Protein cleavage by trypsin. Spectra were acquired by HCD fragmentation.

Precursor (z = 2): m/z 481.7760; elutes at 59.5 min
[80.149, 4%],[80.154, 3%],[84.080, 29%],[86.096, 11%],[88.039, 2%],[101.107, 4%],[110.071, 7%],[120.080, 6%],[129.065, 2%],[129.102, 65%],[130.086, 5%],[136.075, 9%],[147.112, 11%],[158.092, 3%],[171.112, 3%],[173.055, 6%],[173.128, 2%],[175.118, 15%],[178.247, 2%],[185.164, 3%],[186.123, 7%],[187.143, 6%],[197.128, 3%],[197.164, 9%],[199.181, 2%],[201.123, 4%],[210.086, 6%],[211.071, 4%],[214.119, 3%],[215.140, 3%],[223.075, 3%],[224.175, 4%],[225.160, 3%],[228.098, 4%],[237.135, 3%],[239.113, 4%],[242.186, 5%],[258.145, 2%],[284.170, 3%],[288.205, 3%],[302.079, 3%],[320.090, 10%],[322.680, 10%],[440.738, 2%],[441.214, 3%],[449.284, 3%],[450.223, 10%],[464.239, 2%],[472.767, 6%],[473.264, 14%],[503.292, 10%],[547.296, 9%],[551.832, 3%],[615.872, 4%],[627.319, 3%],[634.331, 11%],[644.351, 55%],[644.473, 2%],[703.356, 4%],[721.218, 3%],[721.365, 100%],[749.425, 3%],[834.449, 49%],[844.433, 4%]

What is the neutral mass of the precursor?
The expression (m/z − 1.00728) × 2 evaluates to 961.537 Da.

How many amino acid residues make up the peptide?
8 residues long.

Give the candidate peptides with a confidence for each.
KLSMSQLR
Confidence: 99%

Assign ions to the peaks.
721.37 -> y6, 834.45 -> y7, 84.08 -> K-NH3 immonium, 175.12 -> y1, 473.26 -> p-NH3 2+, 86.10 -> L/I immonium, 634.33 -> y5, 503.29 -> y4, 472.77 -> p-H2O 2+, 242.19 -> b2, 224.18 -> b2-H2O, 201.12 -> int. LS, 101.11 -> a1, 703.36 -> y6-H2O, 225.16 -> b2-NH3, 158.09 -> y1-NH3, 288.21 -> y2, 173.13 -> int. LS-CO

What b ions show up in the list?
b2.

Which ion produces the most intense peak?
Ion y6 is the peak at m/z 721.365: the last 6 residues (SMSQLR), charge 1+.

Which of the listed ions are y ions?
y1, y2, y4, y5, y6 and y7.

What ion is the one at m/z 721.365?
Assignment for m/z 721.365: y6, i.e. the last 6 residues (SMSQLR), charge 1+.